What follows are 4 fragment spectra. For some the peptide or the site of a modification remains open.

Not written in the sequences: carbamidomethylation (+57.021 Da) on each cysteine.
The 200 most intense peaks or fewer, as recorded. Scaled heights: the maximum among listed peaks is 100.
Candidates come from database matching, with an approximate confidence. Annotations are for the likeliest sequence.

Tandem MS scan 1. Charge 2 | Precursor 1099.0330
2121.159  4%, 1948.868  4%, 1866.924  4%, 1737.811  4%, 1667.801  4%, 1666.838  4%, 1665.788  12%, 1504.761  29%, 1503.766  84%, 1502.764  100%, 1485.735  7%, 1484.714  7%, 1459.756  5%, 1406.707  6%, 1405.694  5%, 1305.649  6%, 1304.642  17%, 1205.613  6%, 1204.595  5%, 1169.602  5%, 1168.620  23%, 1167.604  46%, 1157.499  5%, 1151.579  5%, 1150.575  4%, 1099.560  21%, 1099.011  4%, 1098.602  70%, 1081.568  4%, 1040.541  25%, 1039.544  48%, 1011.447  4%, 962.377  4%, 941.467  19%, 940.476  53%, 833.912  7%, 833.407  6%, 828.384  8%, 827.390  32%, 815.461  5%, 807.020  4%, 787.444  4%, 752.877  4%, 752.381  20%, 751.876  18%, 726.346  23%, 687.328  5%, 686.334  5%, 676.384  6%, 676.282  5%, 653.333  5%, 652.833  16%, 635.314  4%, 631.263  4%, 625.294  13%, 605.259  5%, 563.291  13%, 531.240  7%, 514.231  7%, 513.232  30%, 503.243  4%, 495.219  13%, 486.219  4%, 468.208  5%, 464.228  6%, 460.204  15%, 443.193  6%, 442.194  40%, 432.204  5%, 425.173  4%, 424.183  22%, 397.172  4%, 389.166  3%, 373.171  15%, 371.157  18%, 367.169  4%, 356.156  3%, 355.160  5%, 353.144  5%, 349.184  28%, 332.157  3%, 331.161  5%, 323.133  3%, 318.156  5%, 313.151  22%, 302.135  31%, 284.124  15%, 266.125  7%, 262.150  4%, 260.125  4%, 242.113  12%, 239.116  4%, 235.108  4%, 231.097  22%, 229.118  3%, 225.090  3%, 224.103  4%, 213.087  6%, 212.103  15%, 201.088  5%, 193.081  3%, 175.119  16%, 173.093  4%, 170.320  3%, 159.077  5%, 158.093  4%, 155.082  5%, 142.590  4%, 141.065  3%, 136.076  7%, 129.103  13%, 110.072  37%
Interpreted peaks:
* 175.119 = y1 +R
* 262.150 = y2 +S
* 349.184 = y3 +S
* 625.294 = y5 +FE
* 726.346 = y6 +T
* 827.390 = y7 +T
* 940.476 = y8 +L
* 1039.544 = y9 +V
* 1167.604 = y10 +Q
* 1304.642 = y11 +H
* 652.833 = y11^2+
* 1405.694 = y12 +T
* 1502.764 = y13 +P
* 751.876 = y13^2+
* 833.407 = y14^2+ +Y
* 159.077 = b2 +AS
* 331.161 = b4 +AT
* 460.204 = b5 +E
* 531.240 = b6 +A
* 158.093 = y1-NH3
* 332.157 = y3-NH3
* 1150.575 = y10-NH3
* 1485.735 = y13-NH3
* 141.065 = b2-H2O
* 212.103 = b3-H2O
* 313.151 = b4-H2O
* 442.194 = b5-H2O
* 513.232 = b6-H2O
* 1011.447 = b10-H2O
* 503.243 = a6
* 155.082 = int(AT-H2O)
* 173.093 = int(AT)
* 201.088 = int(EA)
* 213.087 = int(TE-H2O)
* 231.097 = int(TE)
* 235.108 = int(AY)
* 239.116 = int(TH)
* 242.113 = int(SAT-H2O)
* 260.125 = int(SAT)
* 266.125 = int(HQ)
* 284.124 = int(ATE-H2O)
* 302.135 = int(ATE)
* 373.171 = int(ATEA)
* 389.166 = int(SATE)
* 464.228 = int(PTHQ)
* 563.291 = int(PTHQV)
* 110.072 = imm(H)
* 136.076 = imm(Y)
* 443.193 = b5-H2O isotope
* 514.231 = b6-H2O isotope
* 653.333 = y11^2+ isotope
* 752.381 = y13^2+ isotope
* 752.877 = y13^2+ 2nd isotope
* 833.912 = y14^2+ isotope
* 1040.541 = y9 isotope
* 1151.579 = y10-NH3 isotope
* 1305.649 = y11 isotope
* 1406.707 = y12 isotope
* 1503.766 = y13 isotope
* 1504.761 = y13 2nd isotope
Peptide matches: {"ASATEAYPTHQVLTTFESSR as its M+1 isotope": 0.99}
PTMs: none; Molecular formula: C95H146N26O34; Theoretical neutral mass: 2195.0495 Da; Intensity explained: 71%; Neutral mass: 2196.051 Da (M+1 peak)

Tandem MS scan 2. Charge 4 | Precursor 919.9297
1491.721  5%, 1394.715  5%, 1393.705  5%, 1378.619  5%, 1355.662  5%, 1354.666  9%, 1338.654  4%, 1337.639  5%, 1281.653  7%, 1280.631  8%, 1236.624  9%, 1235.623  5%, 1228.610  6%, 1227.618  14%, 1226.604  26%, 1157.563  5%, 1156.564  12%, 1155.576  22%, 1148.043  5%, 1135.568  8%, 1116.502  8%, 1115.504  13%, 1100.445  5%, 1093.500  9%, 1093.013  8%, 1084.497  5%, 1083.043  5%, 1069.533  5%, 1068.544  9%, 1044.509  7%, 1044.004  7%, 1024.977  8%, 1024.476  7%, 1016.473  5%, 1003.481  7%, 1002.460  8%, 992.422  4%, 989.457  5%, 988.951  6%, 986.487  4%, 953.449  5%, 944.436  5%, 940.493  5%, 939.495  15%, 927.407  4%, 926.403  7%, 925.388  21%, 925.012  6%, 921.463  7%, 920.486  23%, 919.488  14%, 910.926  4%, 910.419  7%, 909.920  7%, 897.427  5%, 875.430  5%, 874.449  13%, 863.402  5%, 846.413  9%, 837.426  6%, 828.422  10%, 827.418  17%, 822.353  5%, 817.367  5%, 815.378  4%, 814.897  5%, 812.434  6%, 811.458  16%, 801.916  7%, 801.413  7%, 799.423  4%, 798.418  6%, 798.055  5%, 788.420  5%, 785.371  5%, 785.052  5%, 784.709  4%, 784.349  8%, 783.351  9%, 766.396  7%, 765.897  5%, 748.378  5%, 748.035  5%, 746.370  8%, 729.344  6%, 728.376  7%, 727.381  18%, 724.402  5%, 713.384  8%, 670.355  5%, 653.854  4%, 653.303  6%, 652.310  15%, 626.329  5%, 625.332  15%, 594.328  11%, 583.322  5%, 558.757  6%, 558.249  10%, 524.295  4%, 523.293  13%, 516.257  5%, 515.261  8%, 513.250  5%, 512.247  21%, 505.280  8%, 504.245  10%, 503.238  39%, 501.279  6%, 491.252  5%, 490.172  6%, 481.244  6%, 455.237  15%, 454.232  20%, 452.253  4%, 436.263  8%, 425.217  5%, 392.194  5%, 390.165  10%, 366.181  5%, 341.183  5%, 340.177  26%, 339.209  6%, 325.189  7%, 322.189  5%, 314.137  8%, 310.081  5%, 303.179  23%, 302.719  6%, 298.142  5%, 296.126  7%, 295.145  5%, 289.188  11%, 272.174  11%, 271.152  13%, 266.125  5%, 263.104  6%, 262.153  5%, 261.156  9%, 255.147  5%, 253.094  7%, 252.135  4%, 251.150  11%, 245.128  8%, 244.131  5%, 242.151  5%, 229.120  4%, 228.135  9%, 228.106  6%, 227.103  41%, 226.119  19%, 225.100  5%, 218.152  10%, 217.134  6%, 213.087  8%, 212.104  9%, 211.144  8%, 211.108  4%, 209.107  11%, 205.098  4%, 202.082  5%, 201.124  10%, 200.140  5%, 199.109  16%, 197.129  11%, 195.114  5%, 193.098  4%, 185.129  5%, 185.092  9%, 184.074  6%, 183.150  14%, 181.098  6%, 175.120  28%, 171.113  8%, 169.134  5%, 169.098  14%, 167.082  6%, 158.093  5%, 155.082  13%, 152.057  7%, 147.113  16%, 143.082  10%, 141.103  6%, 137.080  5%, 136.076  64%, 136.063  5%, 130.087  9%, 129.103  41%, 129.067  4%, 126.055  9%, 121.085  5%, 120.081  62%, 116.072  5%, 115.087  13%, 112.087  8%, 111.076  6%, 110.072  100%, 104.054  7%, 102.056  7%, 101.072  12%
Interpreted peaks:
* 175.120 = y1 +R
* 262.153 = y2 +S
* 425.217 = y3 +Y
* 512.247 = y4 +S
* 625.332 = y5 +I
* 724.402 = y6 +V
* 939.495 = y8 +QS
* 1068.544 = y9 +E
* 1155.576 = y10 +S
* 1226.604 = y11 +A
* 1354.666 = y12 +Q
* 746.370 = y13^2+ +H
* 909.920 = y16^2+ +PDD
* 953.449 = y17^2+ +S
* 988.951 = y18^2+ +A
* 1024.476 = y19^2+ +A
* 1093.013 = y20^2+ +H
* 271.152 = b2 +RN
* 925.388 = b7
* 1378.619 = b12
* 1491.721 = b13 +L
* 814.897 = b14^2+ +H
* 652.310 = b18^3+
* 817.367 = b22^3+
* 1084.497 = b30^3+
* 158.093 = y1-NH3
* 245.128 = y2-NH3
* 1337.639 = y12-NH3
* 944.436 = y17-H2O^2+
* 340.177 = b3-H3PO4
* 503.238 = b4-H3PO4
* 713.384 = b6-H3PO4
* 827.418 = b7-H3PO4
* 491.252 = b9-H3PO4^2+
* 583.322 = b11-H3PO4^2+
* 1280.631 = b12-H3PO4
* 765.897 = b14-H3PO4^2+
* 801.413 = b15-H3PO4^2+
* 986.487 = b19-H3PO4^2+
* 1044.004 = b20-H3PO4^2+
* 226.119 = int(PGA)
* 242.151 = int(GAL)
* 322.189 = int(LHA)
* 325.189 = int(PIN)
* 366.181 = int(DLH)
* 454.232 = int(PGALD)
* 101.072 = imm(Q)
* 102.056 = imm(E)
* 110.072 = imm(H)
* 112.087 = imm(R-NH3)
* 136.076 = imm(Y)
* 111.076 = imm(H) isotope
* 137.080 = imm(Y) isotope
* 341.183 = b3-H3PO4 isotope
* 504.245 = b4-H3PO4 isotope
* 513.250 = y4 isotope
* 766.396 = b14-H3PO4^2+ isotope
* 801.916 = b15-H3PO4^2+ isotope
* 828.422 = b7-H3PO4 isotope
* 910.419 = y16^2+ isotope
* 910.926 = y16^2+ 2nd isotope
* 940.493 = y8 isotope
* 989.457 = y18^2+ isotope
* 1024.977 = y19^2+ isotope
* 1044.509 = b20-H3PO4^2+ isotope
* 1227.618 = y11 isotope
* 1338.654 = y12-NH3 isotope
* 1355.662 = y12 isotope
Peptide matches: {"RNS(ph)YPINPGALDLHAASPDDHQASEQSVISYSR as its M+1 isotope": 0.99}
PTMs: phosphorylation on S3; Molecular formula: C153H236N47O57P; Theoretical neutral mass: 3674.6751 Da; Intensity explained: 42%; Neutral mass: 3675.690 Da (M+1 peak)

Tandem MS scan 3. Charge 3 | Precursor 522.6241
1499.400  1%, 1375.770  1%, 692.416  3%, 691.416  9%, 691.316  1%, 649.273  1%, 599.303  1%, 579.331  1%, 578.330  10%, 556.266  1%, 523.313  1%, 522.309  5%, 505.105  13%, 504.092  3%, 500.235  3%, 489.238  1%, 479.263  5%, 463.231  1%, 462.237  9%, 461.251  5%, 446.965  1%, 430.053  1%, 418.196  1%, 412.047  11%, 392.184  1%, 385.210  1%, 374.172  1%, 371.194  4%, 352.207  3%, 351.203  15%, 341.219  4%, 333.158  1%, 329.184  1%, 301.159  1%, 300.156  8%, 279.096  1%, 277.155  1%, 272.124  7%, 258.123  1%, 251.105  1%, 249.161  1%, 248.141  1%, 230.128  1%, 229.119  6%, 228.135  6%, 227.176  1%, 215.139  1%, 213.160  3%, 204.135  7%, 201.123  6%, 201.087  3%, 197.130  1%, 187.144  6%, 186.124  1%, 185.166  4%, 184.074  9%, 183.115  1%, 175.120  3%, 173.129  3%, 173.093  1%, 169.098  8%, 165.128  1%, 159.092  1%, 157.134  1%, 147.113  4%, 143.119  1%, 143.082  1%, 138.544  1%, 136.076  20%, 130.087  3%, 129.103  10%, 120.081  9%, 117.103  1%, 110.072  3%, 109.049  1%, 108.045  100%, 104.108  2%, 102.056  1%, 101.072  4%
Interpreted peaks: no assignments
Peptide matches: not identified
Neutral mass: 1564.850 Da

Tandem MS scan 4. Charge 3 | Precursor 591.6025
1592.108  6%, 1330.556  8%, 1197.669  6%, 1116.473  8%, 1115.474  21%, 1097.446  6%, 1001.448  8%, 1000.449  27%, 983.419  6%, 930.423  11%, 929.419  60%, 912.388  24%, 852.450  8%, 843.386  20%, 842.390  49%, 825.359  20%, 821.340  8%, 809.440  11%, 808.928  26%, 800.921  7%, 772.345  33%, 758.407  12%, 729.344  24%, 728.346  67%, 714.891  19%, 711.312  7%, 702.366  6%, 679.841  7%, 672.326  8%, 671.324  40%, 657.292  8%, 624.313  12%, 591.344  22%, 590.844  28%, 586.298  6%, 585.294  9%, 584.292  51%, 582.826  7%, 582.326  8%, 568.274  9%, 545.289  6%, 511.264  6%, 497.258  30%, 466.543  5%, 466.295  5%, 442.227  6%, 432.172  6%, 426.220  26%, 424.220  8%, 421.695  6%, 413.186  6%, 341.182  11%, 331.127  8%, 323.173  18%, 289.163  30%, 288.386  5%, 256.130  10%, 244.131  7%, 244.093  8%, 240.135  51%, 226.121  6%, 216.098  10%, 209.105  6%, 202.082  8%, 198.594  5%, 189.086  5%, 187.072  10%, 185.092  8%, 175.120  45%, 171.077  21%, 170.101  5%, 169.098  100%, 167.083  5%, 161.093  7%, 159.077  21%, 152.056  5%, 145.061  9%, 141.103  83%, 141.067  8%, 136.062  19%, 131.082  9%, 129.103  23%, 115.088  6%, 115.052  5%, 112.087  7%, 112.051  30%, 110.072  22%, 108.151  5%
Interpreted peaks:
* 175.120 = y1 +R
* 289.163 = y2 +N
* 426.220 = y3 +H
* 497.258 = y4 +A
* 584.292 = y5 +S
* 671.324 = y6 +S
* 728.346 = y7 +G
* 842.390 = y8 +N
* 421.695 = y8^2+
* 929.419 = y9 +S
* 1000.449 = y10 +A
* 1115.474 = y11 +D
* 1330.556 = y14 +SGA
* 169.098 = b2 +PA
* 240.135 = b3 +A
* 341.182 = b4 +T
* 442.227 = b5 +T
* 772.345 = b9
* 711.312 = y7-NH3
* 413.186 = y8-NH3^2+
* 983.419 = y10-NH3
* 323.173 = b4-H2O
* 424.220 = b5-H2O
* 568.274 = b7-H2O
* 825.359 = b10-H2O
* 912.388 = b11-H2O
* 141.103 = a2
* 131.082 = int(AS-CO)
* 141.067 = int(AS-H2O)
* 145.061 = int(SG)
* 159.077 = int(AS)
* 161.093 = int(TS-CO)
* 171.077 = int(TS-H2O)
* 187.072 = int(AD)
* 189.086 = int(TS)
* 202.082 = int(SN)
* 209.105 = int(AH)
* 216.098 = int(SGA)
* 226.121 = int(AAT-H2O)
* 244.093 = int(GAD)
* 244.131 = int(AAT)
* 331.127 = int(SGAD)
* 110.072 = imm(H)
* 112.087 = imm(R-NH3)
* 170.101 = b2 isotope
* 585.294 = y5 isotope
* 586.298 = y5 2nd isotope
* 672.326 = y6 isotope
* 729.344 = y7 isotope
* 843.386 = y8 isotope
* 930.423 = y9 isotope
* 1001.448 = y10 isotope
* 1116.473 = y11 isotope
Peptide matches: {"PAATTSGADASNGSSAHNR as its M+1 isotope": 0.99}
PTMs: none; Molecular formula: C68H110N26O30; Theoretical neutral mass: 1770.7881 Da; Intensity explained: 75%; Neutral mass: 1771.786 Da (M+1 peak)

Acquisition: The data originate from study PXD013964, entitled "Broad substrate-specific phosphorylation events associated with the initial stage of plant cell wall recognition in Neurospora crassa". The biological source of the sample is Neurospora crassa. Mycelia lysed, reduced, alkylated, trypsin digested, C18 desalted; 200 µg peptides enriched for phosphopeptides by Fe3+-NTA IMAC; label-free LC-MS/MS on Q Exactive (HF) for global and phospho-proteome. Enzymatic digestion was performed using trypsin.